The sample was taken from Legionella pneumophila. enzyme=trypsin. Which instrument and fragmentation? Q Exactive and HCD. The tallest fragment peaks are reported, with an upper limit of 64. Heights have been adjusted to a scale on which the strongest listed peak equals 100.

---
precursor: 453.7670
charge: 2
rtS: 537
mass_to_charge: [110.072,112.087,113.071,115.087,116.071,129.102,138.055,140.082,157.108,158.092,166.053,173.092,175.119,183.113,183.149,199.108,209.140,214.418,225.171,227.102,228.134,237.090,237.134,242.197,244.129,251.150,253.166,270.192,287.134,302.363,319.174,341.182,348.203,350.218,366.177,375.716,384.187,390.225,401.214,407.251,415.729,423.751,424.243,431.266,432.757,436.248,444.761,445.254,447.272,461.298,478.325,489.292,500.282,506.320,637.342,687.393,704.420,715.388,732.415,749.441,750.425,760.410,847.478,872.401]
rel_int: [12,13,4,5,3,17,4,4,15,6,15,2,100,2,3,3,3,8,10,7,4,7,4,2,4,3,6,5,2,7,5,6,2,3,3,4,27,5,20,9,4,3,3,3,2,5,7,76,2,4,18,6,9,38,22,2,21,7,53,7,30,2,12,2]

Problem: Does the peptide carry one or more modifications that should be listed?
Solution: No, there is none to report.

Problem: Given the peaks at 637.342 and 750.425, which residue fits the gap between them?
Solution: Observed difference: 113.083. Matching residue: leucine or isoleucine (L/I). Residue mass: 113.084.

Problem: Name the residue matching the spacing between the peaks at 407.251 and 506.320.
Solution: A gap of 99.069 fits valine (V), residue mass 99.068.

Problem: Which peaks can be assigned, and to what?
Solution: [(175.119, "y1"), (445.254, "prec-17(2+)"), (732.415, "b6"), (506.320, "b4"), (750.425, "y6"), (384.187, "y3-17"), (637.342, "y5"), (704.420, "a6"), (401.214, "y3"), (478.325, "a4"), (157.108, "y1-18"), (112.087, "imm R-17"), (110.072, "imm H"), (500.282, "y4"), (407.251, "b3"), (227.102, "internal PE"), (715.388, "b6-17"), (444.761, "prec-18(2+)"), (158.092, "y1-17"), (253.166, "b2-17"), (489.292, "b4-17"), (319.174, "y5(2+)"), (270.192, "b2"), (390.225, "b3-17"), (237.134, "internal HV"), (375.716, "y6(2+)"), (251.150, "internal LH"), (209.140, "internal HV-28"), (199.108, "internal PE-28"), (350.218, "internal LHV"), (287.134, "y2-17"), (447.272, "internal LHVP"), (242.197, "a2")]

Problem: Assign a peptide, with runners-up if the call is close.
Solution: {"RLHVPER": "98%"}

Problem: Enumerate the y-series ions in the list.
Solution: y1, y3, y4, y5 and y6.